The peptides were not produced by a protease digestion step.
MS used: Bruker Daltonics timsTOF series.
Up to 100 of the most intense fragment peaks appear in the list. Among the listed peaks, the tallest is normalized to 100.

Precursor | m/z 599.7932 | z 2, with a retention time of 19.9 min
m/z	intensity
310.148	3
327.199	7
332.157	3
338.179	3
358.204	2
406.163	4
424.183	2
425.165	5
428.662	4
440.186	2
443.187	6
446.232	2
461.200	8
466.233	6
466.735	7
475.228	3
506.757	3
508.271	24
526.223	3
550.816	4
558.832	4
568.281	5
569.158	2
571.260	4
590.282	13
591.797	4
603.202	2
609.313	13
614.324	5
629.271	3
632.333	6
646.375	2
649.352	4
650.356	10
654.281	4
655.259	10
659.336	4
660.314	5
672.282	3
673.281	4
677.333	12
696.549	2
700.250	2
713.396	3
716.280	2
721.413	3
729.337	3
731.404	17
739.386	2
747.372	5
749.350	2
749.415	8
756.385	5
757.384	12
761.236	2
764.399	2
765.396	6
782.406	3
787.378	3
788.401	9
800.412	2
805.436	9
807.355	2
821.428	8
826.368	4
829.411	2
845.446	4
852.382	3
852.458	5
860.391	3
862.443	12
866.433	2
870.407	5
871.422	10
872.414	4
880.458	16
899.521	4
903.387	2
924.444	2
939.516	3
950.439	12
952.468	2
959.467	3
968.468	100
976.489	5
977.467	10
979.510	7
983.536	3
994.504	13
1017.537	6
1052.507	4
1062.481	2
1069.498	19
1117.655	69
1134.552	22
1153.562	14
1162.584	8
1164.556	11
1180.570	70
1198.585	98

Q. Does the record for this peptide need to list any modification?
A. No, there is none to report.

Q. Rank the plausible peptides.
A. ETYKKVMNW [very high, 99%]

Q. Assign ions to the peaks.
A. 677.333 is y_5 | 805.436 is y_6 | 968.468 is y_7 | 650.356 is b_5 | 749.415 is b_6 | 880.458 is b_7 | 994.504 is b_8 | 660.314 is y_5-NH3 | 788.401 is y_6-NH3 | 1052.507 is y_8-NH3 | 632.333 is b_5-H2O | 731.404 is b_6-H2O | 862.443 is b_7-H2O | 976.489 is b_8-H2O | 977.467 is b_8-NH3 | 721.413 is a_6 | 852.458 is a_7 | 1198.585 is precursor